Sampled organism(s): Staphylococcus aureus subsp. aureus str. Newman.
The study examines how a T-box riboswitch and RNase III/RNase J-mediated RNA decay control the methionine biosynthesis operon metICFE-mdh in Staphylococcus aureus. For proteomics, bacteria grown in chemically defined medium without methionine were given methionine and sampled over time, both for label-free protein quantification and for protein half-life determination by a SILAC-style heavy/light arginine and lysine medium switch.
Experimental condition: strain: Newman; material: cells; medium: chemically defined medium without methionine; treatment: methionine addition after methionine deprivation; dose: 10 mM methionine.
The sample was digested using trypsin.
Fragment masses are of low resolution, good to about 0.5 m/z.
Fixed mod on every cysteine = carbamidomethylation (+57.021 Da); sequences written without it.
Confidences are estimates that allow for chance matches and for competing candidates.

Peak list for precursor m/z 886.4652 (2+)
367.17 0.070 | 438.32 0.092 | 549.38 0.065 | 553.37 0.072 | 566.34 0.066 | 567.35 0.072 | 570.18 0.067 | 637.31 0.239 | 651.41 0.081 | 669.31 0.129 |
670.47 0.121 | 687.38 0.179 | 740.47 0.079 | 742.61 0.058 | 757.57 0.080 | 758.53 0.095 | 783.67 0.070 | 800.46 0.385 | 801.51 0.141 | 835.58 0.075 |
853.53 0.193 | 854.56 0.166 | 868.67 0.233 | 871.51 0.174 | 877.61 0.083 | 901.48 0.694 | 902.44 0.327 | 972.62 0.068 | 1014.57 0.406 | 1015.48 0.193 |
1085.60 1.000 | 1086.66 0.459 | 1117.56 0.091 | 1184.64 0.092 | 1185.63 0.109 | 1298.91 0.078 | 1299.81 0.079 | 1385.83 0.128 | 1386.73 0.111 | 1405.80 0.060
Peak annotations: 367.17 y3 | 438.32 y4 | 566.34 y5 | 637.31 y6 | 800.46 y7 | 901.48 y8 | 1014.57 y9 | 1085.60 y10 | 1184.64 y11 | 1385.83 y13 | 687.38 b7 | 758.53 b8 | 871.51 b9 | 972.62 b10 | 1405.80 b14 | 549.38 y5-NH3 | 783.67 y15-H2O++ | 570.18 b6-H2O | 669.31 b7-H2O | 740.47 b8-H2O | 853.53 b9-H2O | 1117.56 b11-H2O | 877.61 p-H2O++ | 801.51 y7 iso1 | 902.44 y8 iso1 | 1015.48 y9 iso1 | 1086.66 y10 iso1 | 1386.73 y13 iso1
Top candidate: STVVSNVAITYAQAGYK
Confidence: 0.99
PTMs: none
Share of listed intensity explained: 82%
Order not shown by the fragments: S1-V4, S5-N6, G15-K17